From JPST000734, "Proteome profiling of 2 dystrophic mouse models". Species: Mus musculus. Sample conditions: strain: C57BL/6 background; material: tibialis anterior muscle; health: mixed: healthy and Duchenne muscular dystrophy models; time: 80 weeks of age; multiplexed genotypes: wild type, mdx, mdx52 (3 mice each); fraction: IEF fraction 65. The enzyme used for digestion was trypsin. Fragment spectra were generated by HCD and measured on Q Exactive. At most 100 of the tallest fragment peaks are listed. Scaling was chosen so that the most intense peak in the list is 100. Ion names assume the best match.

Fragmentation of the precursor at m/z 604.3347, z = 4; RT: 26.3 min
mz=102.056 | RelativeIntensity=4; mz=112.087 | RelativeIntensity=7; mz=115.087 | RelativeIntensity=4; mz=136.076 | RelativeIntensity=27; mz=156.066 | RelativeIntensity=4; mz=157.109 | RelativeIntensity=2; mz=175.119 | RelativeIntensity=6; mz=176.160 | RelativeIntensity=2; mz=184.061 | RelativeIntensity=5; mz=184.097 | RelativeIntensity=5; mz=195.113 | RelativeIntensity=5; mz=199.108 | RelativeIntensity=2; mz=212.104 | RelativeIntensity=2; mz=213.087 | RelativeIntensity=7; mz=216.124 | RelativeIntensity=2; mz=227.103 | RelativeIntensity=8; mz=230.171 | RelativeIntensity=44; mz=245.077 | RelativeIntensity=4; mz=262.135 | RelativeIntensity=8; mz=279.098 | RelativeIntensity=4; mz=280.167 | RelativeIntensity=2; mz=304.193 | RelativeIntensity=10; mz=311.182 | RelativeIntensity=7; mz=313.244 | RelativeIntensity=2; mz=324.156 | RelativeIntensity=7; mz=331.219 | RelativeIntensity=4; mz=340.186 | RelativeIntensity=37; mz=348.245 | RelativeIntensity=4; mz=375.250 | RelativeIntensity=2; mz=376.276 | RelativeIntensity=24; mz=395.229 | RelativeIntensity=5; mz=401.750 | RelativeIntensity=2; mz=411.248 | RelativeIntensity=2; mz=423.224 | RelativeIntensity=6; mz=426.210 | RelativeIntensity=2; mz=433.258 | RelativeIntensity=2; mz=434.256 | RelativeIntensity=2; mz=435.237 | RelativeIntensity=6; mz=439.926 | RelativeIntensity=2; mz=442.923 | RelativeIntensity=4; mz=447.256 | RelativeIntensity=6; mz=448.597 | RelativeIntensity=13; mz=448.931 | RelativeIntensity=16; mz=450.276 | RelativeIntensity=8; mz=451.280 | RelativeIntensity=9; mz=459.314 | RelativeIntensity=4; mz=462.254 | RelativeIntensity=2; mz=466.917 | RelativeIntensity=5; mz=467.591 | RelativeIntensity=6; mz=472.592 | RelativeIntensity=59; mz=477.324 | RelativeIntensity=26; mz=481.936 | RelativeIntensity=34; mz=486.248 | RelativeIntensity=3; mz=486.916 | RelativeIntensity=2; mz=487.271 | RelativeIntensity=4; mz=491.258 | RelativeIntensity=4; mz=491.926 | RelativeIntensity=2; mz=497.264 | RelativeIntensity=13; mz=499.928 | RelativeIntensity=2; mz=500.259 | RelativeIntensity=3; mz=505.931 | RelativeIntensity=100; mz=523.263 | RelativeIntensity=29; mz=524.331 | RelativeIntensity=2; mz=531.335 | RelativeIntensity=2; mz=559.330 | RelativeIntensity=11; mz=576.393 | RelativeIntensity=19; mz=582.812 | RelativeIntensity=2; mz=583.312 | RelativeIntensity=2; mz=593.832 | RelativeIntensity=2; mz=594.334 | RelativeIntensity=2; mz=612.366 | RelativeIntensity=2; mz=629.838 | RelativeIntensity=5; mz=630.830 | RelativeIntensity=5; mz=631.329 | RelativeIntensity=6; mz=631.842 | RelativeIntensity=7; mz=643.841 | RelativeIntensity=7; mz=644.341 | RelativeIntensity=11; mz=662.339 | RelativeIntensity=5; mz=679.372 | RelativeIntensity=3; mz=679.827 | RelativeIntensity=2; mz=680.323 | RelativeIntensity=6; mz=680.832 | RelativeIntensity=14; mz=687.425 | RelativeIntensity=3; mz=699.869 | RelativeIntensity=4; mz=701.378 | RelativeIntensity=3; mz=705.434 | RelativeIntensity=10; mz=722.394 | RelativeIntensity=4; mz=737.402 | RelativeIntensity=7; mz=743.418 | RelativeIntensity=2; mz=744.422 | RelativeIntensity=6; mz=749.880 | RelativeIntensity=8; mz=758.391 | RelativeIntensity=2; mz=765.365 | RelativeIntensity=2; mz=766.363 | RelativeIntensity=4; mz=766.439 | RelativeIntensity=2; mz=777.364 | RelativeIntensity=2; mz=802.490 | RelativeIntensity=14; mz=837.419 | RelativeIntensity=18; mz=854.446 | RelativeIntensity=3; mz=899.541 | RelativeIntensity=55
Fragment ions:
102.06  immonium E
112.09  immonium R-NH3
136.08  immonium Y
195.11  int PP
199.11  int PE-CO
213.09  int PD
227.10  int PE
230.17  tag ion
279.10  int YD
280.17  b2++
311.18  int RPG
324.16  int PPE
331.22  b1
376.28  y1
401.75  y5++
423.22  int PPEV
426.21  int DRPG
435.24  b8+++
450.28  y6++
459.31  y2-H2O
467.59  b9+++
477.32  y2
497.26  b5++
505.93  b10+++
523.26  int PGRPD
531.34  a2
559.33  b2
576.39  y3
643.84  b8-NH3++
644.34  b8-NH3++ iso1
687.43  y4-H2O
705.43  y4
722.39  b3
749.88  b10-NH3++
758.39  b10++
802.49  y5
837.42  b4
899.54  y6
Leading candidate: (tmt)-TK(succ)YDRPGRPDPPEVTK(tmt)
Assignment confidence: 0.90
PTMs: a TMT 6/10/11-plex tag on the N-terminus, succinylation on K2 and a TMT 6/10/11-plex tag on K16 | Chemical formula: C101[13C]8H174N26[15N]2O33 | Calculated mass: 2413.3007 Da | Precursor mass error: +3.7 ppm | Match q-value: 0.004 | Residues whose order the peaks leave open: P6-R8